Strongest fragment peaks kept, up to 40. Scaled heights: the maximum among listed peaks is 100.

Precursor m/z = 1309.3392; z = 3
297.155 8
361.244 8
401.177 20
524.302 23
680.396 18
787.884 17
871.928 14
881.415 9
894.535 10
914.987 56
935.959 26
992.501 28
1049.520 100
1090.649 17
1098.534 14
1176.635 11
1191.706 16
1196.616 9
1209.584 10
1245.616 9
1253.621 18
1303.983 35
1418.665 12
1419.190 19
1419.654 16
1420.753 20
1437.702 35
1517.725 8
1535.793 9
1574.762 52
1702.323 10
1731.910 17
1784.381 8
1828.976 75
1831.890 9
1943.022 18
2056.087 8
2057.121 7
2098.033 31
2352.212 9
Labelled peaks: y(3) +LTK (361.244), y(4) +Y (524.302), y(6) +GV (680.396), y(8) +TL (894.535), y(10) +PV (1090.649), y(11) +T (1191.706), y(13) +ND (1420.753), y(14) +D (1535.793), y(16) +PV (1731.910), y(17) +P (1828.976), y(17) 2+ (914.987), y(18) +N (1943.022), y(19) +L (2056.087), y(22) +PAQ (2352.212), y(22) 2+ (1176.635), b(3) +RED (401.177), b(7) (881.415), b(10) +TNL (1209.584), b(12) +VE (1437.702), b(13) +H (1574.762), b(13) 2+ (787.884), b(15) 2+ +PA (871.928), b(16) 2+ +Q (935.959), b(17) 2+ +L (992.501), b(18) +N (2098.033), b(18) 2+ (1049.520), b(22) 2+ (1253.621), b(25) 2+ +NDT (1418.665), int PAQ (297.155)
Match: REDYFGITNLVEHPAQLNPPVDNDTPVTLGVYLTK [99%]
Mods: none | Theoretical neutral mass: 3924.9898 Da | Precursor mass error: +1.5 ppm | Explained intensity: 83% | Cleavages seen: 18 of 34 | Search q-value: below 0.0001 | Taxon: Mus musculus | Residues whose order the peaks leave open: R1-D3, Y4-I7, T8-L10, V11-E12, P14-A15, P20-V21, N23-D24, P26-V27, T28-L29, G30-V31, L33-K35

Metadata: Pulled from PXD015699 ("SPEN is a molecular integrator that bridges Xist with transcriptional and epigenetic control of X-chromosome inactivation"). The sample originates from Mus musculus. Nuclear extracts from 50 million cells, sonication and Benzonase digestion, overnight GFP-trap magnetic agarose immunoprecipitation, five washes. Peptides were generated by digestion with trypsin. Spectra were recorded on Q Exactive HF-X using HCD fragmentation.